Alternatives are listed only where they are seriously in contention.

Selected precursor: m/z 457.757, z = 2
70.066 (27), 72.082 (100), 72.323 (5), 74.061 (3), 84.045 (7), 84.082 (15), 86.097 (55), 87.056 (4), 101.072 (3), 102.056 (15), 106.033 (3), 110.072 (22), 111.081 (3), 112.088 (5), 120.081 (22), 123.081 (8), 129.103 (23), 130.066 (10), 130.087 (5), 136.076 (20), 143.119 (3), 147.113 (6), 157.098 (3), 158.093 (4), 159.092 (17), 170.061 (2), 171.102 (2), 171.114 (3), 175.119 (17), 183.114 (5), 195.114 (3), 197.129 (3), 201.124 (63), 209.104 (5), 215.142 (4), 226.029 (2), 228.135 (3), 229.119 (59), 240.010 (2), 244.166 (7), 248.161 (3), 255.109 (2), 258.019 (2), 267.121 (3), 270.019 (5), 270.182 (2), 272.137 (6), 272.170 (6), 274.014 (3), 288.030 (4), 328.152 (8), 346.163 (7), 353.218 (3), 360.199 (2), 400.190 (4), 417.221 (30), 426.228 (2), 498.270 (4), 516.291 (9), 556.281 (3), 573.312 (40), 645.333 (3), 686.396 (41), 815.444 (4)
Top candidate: VELGVGANR
Estimated probability: 99%
Not ruled out: none
Molecular formula: C38H67N13O13; Matched intensity: 65%; Cleavages seen: 7 of 8; Protein match: Peptidoglycan-associated protein (pal, A0A0K2GHI3); Species: Nitrospira moscoviensis
What each peak is:
70.066 27 ?
72.082 100 Imm-V
72.323 5 ?
74.061 3 ?
84.045 7 Imm-E-H2O
84.082 15 ?
86.097 55 Imm-L/I
87.056 4 Imm-N
101.072 3 ?
102.056 15 Imm-E
106.033 3 ?
110.072 22 ?
111.081 3 ?
112.088 5 Imm-R-NH3
120.081 22 ?
123.081 8 ?
129.103 23 internal GV-CO
130.066 10 ?
130.087 5 ?
136.076 20 ?
143.119 3 internal LG-CO
147.113 6 ?
157.098 3 internal GV
158.093 4 y1-NH3
159.092 17 ?
170.061 2 ?
171.102 2 ?
171.114 3 internal LG
175.119 17 y1
183.114 5 ?
195.114 3 ?
197.129 3 ?
201.124 63 a2
209.104 5 ?
215.142 4 ?
226.029 2 ?
228.135 3 internal VGA
229.119 59 b2
240.010 2 ?
244.166 7 ?
248.161 3 ?
255.109 2 ?
258.019 2 ?
267.121 3 ?
270.019 5 ?
270.182 2 internal LGV
272.137 6 y2-NH3
272.170 6 ?
274.014 3 ?
288.030 4 ?
328.152 8 ?
346.163 7 ?
353.218 3 ?
360.199 2 y3
400.190 4 ?
417.221 30 y4
426.228 2 ?
498.270 4 ?
516.291 9 y5
556.281 3 y6-NH3
573.312 40 y6
645.333 3 ?
686.396 41 y7
815.444 4 y8

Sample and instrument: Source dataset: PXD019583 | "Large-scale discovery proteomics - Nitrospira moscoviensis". Species: Nitrospira moscoviensis. Experimental condition: strain: M-1; genome: NZ_CP011801.1; material: cells; medium: NOB mineral salts medium with nitrite; setting: membrane bioreactor, steady state; extract: membrane protein fraction (DDM solubilised). The enzyme used for digestion was trypsin. These spectra were measured on Q Exactive.